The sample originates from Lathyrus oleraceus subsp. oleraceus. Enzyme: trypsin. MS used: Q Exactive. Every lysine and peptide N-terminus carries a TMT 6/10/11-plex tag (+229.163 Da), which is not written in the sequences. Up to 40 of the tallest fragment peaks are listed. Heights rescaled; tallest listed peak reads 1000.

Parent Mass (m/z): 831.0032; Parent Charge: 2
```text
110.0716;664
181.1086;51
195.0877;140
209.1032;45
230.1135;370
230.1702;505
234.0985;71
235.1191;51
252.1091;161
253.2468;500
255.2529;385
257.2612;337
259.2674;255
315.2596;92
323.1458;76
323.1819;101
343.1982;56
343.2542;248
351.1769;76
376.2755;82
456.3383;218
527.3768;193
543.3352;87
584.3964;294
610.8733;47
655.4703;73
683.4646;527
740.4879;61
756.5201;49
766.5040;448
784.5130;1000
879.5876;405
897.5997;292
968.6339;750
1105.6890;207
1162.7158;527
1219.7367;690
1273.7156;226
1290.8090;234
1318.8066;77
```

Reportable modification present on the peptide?
No reportable modification.

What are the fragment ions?
mz,ion
230.1135,y2 +PN
343.1982,y3 +L
343.2542,b1 +L
456.3383,b2 +L
527.3768,b3 +A
584.3964,b4 +G
683.4646,b5 +V
784.5130,b6 +T
897.5997,b7 +I
968.6339,b8 +A
1105.6890,b9 +H
1162.7158,b10 +G
1219.7367,b11 +G
1318.8066,b12 +V
766.5040,b6-18
879.5876,b7-18
315.2596,a1
655.4703,a5
756.5201,a6
1290.8090,a12
181.1086,internal-AH-28
195.0877,internal-HG
209.1032,internal-AH
252.1091,internal-HGG
323.1458,internal-AHGG
351.1769,internal-HGGV
110.0716,immonium H
230.1702,whole tag

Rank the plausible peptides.
LLAGVTIAHGGVLPN
How sure: secure, 99%

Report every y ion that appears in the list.
y2 and y3.

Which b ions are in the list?
b1, b2, b3, b4, b5, b6, b7, b8, b9, b10, b11 and b12.